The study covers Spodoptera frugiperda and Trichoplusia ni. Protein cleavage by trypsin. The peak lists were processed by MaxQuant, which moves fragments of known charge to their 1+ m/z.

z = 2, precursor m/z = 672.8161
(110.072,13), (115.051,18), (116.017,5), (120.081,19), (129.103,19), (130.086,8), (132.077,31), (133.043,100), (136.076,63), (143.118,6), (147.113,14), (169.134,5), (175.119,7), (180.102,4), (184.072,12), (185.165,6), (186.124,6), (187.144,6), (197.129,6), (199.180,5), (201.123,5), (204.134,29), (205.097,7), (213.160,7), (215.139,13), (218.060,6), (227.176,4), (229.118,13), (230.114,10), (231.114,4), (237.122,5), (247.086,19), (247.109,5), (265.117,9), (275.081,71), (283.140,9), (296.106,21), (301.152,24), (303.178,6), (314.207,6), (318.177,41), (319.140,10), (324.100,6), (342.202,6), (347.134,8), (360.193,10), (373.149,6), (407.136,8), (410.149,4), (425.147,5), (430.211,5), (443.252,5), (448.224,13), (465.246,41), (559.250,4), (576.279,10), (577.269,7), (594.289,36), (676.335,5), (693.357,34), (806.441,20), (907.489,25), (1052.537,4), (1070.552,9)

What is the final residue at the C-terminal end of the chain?
The residue is lysine (K).

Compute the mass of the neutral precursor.
1343.618 Da; that is (m/z − 1.00728) times 2.

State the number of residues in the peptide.
It contains 12 residues.

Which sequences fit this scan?
GGC(cam)YTLVEFNGK - 99%

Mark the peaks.
b_2 115.051, imm F 120.081, y_1-H2O 129.103, y_1-NH3 130.086, imm C(cam) 133.043, imm Y 136.076, y_1 147.113, LV-CO internal 185.165, y_2-H2O 186.124, TL-CO internal 187.144, TL-H2O internal 197.129, VE-CO internal 201.123, y_2 204.134, LV internal 213.160, TL internal 215.139, GC(cam) internal 218.060, VE internal 229.118, YT-CO internal 237.122, a_3 247.086, YT-H2O internal 247.109, YT internal 265.117, b_3 275.081, C(cam)Y-CO internal 296.106, y_3-NH3 301.152, TLV internal 314.207, y_3 318.177, FNG internal 319.140, C(cam)Y internal 324.100, LVE internal 342.202, C(cam)YT-H2O internal 407.136, C(cam)YT internal 425.147, TLVE internal 443.252, y_4-NH3 448.224, y_4 465.246, y_5-H2O 576.279, y_5 594.289, y_6-NH3 676.335, y_6 693.357, y_7 806.441, y_8 907.489, y_9-H2O 1052.537, y_9 1070.552